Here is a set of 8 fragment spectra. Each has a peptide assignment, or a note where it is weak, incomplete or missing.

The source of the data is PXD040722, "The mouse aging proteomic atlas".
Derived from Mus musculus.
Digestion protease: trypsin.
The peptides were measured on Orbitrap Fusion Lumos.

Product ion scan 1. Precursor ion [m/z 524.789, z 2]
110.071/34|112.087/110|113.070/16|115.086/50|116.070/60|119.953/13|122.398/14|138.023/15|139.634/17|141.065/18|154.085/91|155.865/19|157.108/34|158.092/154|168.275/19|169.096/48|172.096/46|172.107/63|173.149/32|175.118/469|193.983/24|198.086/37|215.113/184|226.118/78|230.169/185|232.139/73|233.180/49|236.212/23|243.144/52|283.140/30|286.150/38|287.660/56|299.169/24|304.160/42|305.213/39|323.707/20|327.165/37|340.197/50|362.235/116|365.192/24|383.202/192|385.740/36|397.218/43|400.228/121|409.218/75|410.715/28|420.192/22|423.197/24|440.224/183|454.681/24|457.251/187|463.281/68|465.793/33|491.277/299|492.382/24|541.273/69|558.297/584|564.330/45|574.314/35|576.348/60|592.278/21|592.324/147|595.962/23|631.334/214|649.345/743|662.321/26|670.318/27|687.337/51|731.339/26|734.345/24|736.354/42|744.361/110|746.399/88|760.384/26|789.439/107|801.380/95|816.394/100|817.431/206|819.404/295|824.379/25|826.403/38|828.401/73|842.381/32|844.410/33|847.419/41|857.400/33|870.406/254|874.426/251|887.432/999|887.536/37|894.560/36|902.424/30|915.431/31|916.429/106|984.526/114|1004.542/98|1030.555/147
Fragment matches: 175.118 (y1); 232.139 (y2); 400.228 (y4); 457.251 (y5); 558.297 (y6); 687.337 (y7); 362.235 (b1); 491.277 (b2); 592.324 (b3); 649.345 (b4); 746.399 (b5); 817.431 (b6); 157.108 (y1-H2O); 158.092 (y1-NH3); 215.113 (y2-NH3); 286.150 (y3-NH3); 383.202 (y4-NH3); 440.224 (y5-NH3); 541.273 (y6-NH3); 670.318 (y7-NH3); 574.314 (b3-H2O); 631.334 (b4-H2O); 463.281 (a2); 564.330 (a3); 789.439 (a6); 169.096 (PA internal); 226.118 (GPA internal); 283.140 (GPAG internal); 327.165 (TGPA internal); 112.087 (Imm-R-NH3); 305.213 (cleaved tag)
Proposed sequence: [TMTpro]-GETGPAGR (almost certain, 99%)

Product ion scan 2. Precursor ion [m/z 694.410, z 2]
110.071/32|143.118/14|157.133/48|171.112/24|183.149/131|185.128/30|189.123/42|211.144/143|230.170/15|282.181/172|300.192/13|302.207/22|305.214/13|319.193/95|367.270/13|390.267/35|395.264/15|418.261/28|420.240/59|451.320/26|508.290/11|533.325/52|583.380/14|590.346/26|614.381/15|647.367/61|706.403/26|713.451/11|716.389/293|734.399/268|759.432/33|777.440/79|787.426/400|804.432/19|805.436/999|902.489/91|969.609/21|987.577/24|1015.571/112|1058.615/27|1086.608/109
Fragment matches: 189.123 (y2); 302.207 (y3); 583.380 (y6); 420.240 (b1); 533.325 (b2); 590.346 (b3); 647.367 (b4); 734.399 (b5); 805.436 (b6); 902.489 (b7); 1015.571 (b8); 1086.608 (b9); 171.112 (y2-H2O); 716.389 (b5-H2O); 787.426 (b6-H2O); 706.403 (a5); 777.440 (a6); 987.577 (a8); 1058.615 (a9); 157.133 (LA-CO internal); 183.149 (PL-CO internal); 185.128 (LA internal); 211.144 (PL internal); 282.181 (APL internal); 395.264 (PLAI internal); 305.214 (cleaved tag)
Proposed sequence: [TMTpro]-DLGGSAPLAIGL (almost certain, 99%)

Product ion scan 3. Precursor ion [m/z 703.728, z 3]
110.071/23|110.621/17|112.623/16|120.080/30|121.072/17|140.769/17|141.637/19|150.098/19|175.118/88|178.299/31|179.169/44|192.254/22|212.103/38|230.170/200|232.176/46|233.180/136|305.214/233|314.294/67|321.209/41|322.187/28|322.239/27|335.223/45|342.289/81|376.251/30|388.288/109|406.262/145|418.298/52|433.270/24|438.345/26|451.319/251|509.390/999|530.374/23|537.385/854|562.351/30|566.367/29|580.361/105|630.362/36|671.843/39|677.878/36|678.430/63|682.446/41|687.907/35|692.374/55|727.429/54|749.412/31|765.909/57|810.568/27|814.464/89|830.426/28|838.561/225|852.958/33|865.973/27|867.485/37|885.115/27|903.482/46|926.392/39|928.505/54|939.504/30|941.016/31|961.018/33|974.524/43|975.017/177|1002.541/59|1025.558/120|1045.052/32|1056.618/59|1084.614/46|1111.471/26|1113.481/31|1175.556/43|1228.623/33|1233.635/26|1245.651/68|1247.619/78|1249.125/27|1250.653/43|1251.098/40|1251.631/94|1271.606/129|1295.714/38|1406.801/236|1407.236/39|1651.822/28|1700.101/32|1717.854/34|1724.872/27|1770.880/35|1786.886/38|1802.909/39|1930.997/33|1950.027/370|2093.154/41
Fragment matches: 451.319 (y1); 580.361 (y2); 727.429 (y3); 814.464 (y4); 928.505 (y5); 1025.558 (y6); 1271.606 (y8); 406.262 (b1); 838.561 (b2); 1084.614 (b4); 1295.714 (b6); 562.351 (y2-H2O); 810.568 (a2); 1056.618 (a4); 120.080 (Imm-F); 305.214 (cleaved tag)
Proposed sequence: [+304.2071]-TK[+304.2071]PC[+45.9877]PNSFEK[+304.2071] (highly likely, 90%)

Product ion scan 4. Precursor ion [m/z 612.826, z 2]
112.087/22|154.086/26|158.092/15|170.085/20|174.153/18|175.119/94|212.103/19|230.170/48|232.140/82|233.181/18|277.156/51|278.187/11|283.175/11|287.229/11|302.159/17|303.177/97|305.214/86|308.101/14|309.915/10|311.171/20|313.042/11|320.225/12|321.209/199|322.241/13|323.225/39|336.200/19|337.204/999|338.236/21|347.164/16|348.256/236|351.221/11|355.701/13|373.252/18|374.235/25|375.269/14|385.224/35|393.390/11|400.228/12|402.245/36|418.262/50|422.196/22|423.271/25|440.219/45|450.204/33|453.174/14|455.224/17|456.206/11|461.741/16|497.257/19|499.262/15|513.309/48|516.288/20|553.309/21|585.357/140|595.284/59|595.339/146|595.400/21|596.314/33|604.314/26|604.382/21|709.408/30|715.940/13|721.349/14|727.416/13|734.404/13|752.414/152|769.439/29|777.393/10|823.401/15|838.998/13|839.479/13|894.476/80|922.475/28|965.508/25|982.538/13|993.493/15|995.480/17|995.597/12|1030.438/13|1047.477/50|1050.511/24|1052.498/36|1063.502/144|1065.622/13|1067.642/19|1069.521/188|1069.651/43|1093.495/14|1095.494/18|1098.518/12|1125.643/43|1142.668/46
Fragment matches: 175.119 (y1); 232.140 (y2); 303.177 (y3); 402.245 (y4); 516.288 (y5); 769.439 (y7); 385.224 (y7++); 456.206 (b1); 823.401 (b4); 922.475 (b5); 461.741 (b5++); 497.257 (b6++); 158.092 (y1-NH3); 499.262 (y5-NH3); 596.314 (y6-NH3); 752.414 (y7-NH3); 595.284 (b2-NH3); 894.476 (a5); 604.314 (p-NH3++); 112.087 (Imm-R-NH3); 305.214 (cleaved tag)
Proposed sequence: [+304.2071]-C[+47.9847]RPNVAGR (about even, 40%); alternatively anything else (about even, 60%)

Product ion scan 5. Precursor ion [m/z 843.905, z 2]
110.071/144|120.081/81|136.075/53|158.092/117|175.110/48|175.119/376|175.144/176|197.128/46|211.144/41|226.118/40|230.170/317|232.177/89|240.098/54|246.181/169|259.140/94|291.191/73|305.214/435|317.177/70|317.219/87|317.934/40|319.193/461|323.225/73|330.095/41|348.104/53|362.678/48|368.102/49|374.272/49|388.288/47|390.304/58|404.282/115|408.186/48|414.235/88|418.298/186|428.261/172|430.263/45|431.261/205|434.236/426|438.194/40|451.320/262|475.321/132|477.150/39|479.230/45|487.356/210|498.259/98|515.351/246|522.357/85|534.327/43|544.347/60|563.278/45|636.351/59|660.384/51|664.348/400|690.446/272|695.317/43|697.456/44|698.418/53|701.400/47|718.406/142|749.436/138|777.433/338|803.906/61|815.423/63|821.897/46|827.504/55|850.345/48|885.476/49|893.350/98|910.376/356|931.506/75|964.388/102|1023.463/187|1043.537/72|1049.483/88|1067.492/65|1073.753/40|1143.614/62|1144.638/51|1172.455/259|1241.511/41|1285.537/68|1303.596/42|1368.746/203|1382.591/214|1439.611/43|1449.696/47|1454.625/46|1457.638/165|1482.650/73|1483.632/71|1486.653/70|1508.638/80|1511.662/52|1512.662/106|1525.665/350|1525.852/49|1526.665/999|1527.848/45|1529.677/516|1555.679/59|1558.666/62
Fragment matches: 175.119 (y1); 434.236 (y4); 563.278 (y5); 910.376 (y8); 1172.455 (y10); 1285.537 (y11); 515.351 (b2); 664.348 (b3); 777.433 (b4); 158.092 (y1-NH3); 259.140 (y2-NH3); 893.350 (y8-NH3); 374.272 (a1); 487.356 (a2); 636.351 (a3); 749.436 (a4); 330.095 (PC[+45.9877]T-H2O internal); 348.104 (PC[+45.9877]T internal); 477.150 (PC[+45.9877]TE internal); 305.214 (cleaved tag)
Proposed sequence: [+304.2071]-PIC[+45.9877]LPC[+45.9877]TEGTTR (highly likely, 90%)

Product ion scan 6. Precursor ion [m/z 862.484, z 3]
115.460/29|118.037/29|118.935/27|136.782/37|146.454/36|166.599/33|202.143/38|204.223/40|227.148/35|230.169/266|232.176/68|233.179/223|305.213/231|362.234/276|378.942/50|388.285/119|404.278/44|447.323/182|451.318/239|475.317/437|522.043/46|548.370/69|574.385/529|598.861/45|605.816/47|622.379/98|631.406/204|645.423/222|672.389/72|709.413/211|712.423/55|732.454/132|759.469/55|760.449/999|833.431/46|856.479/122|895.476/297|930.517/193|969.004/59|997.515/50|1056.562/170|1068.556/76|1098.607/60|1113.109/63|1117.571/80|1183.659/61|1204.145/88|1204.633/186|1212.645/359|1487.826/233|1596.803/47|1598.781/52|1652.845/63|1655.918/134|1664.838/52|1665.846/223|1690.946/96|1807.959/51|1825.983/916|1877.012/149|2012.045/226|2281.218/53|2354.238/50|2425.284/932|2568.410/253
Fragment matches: none made
Proposed sequence: no confident match

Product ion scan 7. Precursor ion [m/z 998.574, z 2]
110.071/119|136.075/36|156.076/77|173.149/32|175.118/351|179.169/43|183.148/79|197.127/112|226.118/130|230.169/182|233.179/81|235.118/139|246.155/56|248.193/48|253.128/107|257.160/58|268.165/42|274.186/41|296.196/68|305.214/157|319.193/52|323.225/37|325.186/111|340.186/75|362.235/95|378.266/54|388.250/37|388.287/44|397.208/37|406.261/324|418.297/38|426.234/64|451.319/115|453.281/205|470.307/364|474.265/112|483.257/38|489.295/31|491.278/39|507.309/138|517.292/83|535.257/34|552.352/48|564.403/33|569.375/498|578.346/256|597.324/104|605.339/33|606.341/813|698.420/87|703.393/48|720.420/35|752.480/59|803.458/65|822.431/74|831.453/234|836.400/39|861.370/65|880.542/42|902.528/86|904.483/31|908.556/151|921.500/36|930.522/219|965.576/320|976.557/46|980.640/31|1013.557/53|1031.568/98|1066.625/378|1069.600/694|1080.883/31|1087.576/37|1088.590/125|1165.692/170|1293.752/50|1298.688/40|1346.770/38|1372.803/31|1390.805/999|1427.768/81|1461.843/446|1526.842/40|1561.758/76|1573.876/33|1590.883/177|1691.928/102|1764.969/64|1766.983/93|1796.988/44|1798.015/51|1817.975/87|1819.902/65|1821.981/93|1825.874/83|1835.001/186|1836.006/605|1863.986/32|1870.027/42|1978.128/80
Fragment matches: 175.118 (y1); 274.186 (y2); 470.307 (y4); 569.375 (y5); 698.420 (y6); 908.556 (y8); 965.576 (y9); 1066.625 (y10); 1165.692 (y11); 1293.752 (y12); 1390.805 (y13); 1461.843 (y14); 1590.883 (y15); 406.261 (b1); 606.341 (b3); 703.393 (b4); 831.453 (b5); 930.522 (b6); 1031.568 (b7); 1088.590 (b8); 1427.768 (b11); 1526.842 (b12); 257.160 (y2-NH3); 453.281 (y4-NH3); 552.352 (y5-NH3); 1372.803 (y13-H2O); 517.292 (b2-H2O); 1013.557 (b7-H2O); 378.266 (a1); 507.309 (a2); 578.346 (a3); 803.458 (a5); 902.528 (a6); 197.127 (VP internal); 226.118 (PQ internal); 268.165 (GPI internal); 296.196 (VPV internal); 325.186 (PQV internal); 340.186 (PIE internal); 397.208 (GPIE internal); 426.234 (PQVT internal); 483.257 (PQVTG internal); 305.214 (cleaved tag)
Proposed sequence: [TMTpro]-TEAPQVTGPIEVPVVR (almost certain, 99%)

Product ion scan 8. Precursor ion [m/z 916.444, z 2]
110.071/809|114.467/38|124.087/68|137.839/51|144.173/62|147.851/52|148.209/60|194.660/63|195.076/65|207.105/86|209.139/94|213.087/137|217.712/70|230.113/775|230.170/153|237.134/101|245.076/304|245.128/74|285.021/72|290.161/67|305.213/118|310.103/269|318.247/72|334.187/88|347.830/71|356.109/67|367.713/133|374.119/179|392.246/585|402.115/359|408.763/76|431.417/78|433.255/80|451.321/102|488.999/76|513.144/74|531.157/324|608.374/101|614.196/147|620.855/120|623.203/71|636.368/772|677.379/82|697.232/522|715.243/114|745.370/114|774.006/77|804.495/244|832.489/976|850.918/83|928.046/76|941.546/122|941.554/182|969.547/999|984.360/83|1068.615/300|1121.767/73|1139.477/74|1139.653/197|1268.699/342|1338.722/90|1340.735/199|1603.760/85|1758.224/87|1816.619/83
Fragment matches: 230.113 (y2); 392.246 (b1); 636.368 (b3); 832.489 (b5); 969.547 (b6); 1068.615 (b7); 1139.653 (b8); 1268.699 (b9); 213.087 (y2-NH3); 608.374 (a3); 804.495 (a5); 941.554 (a6); 209.139 (VH-CO internal); 237.134 (VH internal); 245.128 (PF internal); 334.187 (PVH internal); 433.255 (PVHV internal); 677.379 (PFPVHV internal); 110.071 (Imm-H); 305.213 (cleaved tag)
Proposed sequence: [+304.2071]-SPFPVHVAEAC[+45.9877]NPN (highly likely, 85%); alternatively anything else (less likely, 15%)